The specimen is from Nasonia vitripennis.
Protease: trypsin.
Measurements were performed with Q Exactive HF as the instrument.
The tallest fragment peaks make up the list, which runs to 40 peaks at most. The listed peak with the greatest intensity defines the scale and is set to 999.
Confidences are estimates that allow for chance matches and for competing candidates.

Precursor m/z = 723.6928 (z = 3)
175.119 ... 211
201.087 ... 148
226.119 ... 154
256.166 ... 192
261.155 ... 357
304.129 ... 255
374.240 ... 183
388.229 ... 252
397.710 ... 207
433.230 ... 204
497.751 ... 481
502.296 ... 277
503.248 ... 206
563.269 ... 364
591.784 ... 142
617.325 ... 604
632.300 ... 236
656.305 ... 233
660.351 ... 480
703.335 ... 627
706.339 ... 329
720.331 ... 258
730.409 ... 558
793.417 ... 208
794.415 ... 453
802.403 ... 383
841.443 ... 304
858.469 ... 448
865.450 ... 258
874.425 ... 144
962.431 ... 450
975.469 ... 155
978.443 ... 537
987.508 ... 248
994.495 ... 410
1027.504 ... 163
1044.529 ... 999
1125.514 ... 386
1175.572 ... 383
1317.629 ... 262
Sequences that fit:
  KKHN[+0.9840]DAVAEMGEQIDQLNK (fairly confident)
Backbone bonds with an ion: 11 of 18; Neutral mass: 2168.057 Da
Assignments:
175.119 ... 211 = none
201.087 ... 148 = internal-AE
226.119 ... 154 = none
256.166 ... 192 = none
261.155 ... 357 = y2+
304.129 ... 255 = none
374.240 ... 183 = y3+
388.229 ... 252 = none
397.710 ... 207 = b7++
433.230 ... 204 = b8++
497.751 ... 481 = b9++
502.296 ... 277 = y4+
503.248 ... 206 = none
563.269 ... 364 = b10++
591.784 ... 142 = b11++
617.325 ... 604 = y5+
632.300 ... 236 = none
656.305 ... 233 = b12++
660.351 ... 480 = none
703.335 ... 627 = none
706.339 ... 329 = none
720.331 ... 258 = b13++
730.409 ... 558 = y6+
793.417 ... 208 = none
794.415 ... 453 = b7+
802.403 ... 383 = none
841.443 ... 304 = y7-NH3+
858.469 ... 448 = y7+
865.450 ... 258 = b8+
874.425 ... 144 = none
962.431 ... 450 = none
975.469 ... 155 = none
978.443 ... 537 = none
987.508 ... 248 = y8+
994.495 ... 410 = b9+
1027.504 ... 163 = y9-NH3+
1044.529 ... 999 = y9+
1125.514 ... 386 = none
1175.572 ... 383 = y10+
1317.629 ... 262 = none